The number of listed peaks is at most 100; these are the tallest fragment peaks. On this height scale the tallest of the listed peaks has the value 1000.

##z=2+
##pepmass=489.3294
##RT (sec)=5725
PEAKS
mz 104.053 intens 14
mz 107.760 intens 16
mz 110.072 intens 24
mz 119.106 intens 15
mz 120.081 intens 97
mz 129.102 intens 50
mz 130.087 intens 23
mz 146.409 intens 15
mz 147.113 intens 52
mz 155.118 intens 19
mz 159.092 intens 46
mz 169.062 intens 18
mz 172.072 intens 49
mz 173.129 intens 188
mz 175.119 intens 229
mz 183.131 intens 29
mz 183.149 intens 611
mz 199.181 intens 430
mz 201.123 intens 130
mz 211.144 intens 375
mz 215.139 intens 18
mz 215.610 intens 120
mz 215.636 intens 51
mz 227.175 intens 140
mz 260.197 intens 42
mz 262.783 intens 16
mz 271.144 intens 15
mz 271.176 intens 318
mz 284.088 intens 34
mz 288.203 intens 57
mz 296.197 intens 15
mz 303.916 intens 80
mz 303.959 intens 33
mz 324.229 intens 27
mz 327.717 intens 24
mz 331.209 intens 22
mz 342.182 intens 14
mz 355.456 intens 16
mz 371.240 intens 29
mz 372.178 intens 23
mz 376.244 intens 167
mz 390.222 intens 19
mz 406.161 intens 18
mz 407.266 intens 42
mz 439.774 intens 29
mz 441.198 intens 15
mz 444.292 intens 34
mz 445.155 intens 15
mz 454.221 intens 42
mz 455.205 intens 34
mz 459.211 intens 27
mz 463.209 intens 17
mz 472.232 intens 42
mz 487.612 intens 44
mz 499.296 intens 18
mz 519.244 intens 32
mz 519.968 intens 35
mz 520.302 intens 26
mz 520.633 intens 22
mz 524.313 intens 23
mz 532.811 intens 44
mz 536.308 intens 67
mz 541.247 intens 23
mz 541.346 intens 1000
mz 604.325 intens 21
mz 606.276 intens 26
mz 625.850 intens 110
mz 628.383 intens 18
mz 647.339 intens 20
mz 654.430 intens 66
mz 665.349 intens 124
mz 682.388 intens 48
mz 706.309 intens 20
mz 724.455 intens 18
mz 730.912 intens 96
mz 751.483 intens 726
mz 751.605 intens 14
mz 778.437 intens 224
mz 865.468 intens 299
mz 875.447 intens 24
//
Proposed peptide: LLPLPLGVR
Confidence: near certain, 99%
Mods: none; Elemental formula: C47H84N12O10; Monoisotopic mass: 976.6433 Da; Bond coverage: 6 of 8; Protein: Hemicentin-2 (Hmcn2, A2AJ76); Position in protein: 5008-5016; Neutral mass: 976.644 Da; Order not shown by the fragments: G7-V8
Peak assignments: y1 175.119; y3 331.209; y4 444.292; y5 541.346; y5++ 271.176; y6 654.430; y6++ 327.717; y7 751.483; y7++ 376.244; b2 227.175; b3 324.229; a2 199.181; internal LP-CO 183.149; internal LP 211.144

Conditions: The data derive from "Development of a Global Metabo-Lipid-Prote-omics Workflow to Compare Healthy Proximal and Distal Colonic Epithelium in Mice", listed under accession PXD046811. Sample origin: Mus musculus. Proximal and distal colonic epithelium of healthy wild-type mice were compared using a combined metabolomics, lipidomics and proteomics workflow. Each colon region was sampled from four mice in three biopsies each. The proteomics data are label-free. Conditions of this sample: genotype: wild type; health: healthy. For digestion, trypsin was used. How were the spectra acquired? On Q Exactive HF-X, using HCD.